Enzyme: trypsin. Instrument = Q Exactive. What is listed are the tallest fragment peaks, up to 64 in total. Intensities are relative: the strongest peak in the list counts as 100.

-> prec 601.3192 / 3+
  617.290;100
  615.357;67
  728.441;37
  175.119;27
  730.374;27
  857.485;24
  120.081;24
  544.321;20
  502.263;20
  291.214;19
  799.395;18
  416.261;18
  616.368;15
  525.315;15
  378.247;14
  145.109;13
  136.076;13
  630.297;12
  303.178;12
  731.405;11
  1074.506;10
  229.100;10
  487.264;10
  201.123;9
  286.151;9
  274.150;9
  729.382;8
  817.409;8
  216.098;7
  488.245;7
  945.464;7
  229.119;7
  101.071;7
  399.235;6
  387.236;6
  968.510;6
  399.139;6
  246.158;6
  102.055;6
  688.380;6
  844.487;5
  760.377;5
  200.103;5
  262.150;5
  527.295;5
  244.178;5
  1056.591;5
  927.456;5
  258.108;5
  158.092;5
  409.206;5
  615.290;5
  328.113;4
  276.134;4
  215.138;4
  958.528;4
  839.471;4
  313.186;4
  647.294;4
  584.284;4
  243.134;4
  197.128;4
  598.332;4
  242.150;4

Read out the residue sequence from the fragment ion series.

Precursor: m/z 601.3192; charge: 3+; neutral mass: 1800.936 Da.

Reading from the C-terminal end, the y series starts at water plus a proton (19.018):
y1 175.119: +156.101 = R
y2 303.178: +128.059 = Q
y3 416.261: +113.083 = L/I
y4 544.321: +128.060 = Q
y5 615.357: +71.036 = A
y6 728.441: +113.084 = L/I
y7 857.485: +129.044 = E
Subtracting the last y ion from MH+: 944.46 = a stretch that the mass alone does not identify

b ions: N-terminus first, starting mass one proton (1.007):
b1 274.150: +273.143 = E with the terminal +144.10
b2 387.236: +113.086 = L/I
b3 502.263: +115.027 = D
b4 617.290: +115.027 = D
b5 730.374: +113.084 = L/I
b6 817.409: +87.035 = S
b7 945.464: +128.055 = Q
b8 1074.506: +129.042 = E

This spectrum was matched to (+144.10)-ELDDISQEIAQLQR, which has a computed mass of 1800.934 Da. The ladders do not distinguish L from I.

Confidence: near certain
Fragment matches: 175.119 is y1 | 303.178 is y2 | 416.261 is y3 | 544.321 is y4 | 615.357 is y5 | 728.441 is y6 | 857.485 is y7 | 274.150 is b1 | 387.236 is b2 | 502.263 is b3 | 617.290 is b4 | 730.374 is b5 | 817.409 is b6 | 945.464 is b7 | 1074.506 is b8 | 158.092 is y1-NH3 | 286.151 is y2-NH3 | 399.235 is y3-NH3 | 527.295 is y4-NH3 | 598.332 is y5-NH3 | 839.471 is y7-H2O | 968.510 is y8-NH3 | 799.395 is b6-H2O | 927.456 is b7-H2O | 246.158 is a1 | 200.103 is int(AQ) | 201.123 is int(IS) | 215.138 is int(EI-CO) | 216.098 is int(SQ) | 229.119 is int(LD) | 242.150 is int(QL) | 243.134 is int(EI) | 258.108 is int(QE) | 313.186 is int(IAQ) | 101.071 is Q immonium | 102.055 is E immonium | 145.109 is intact tag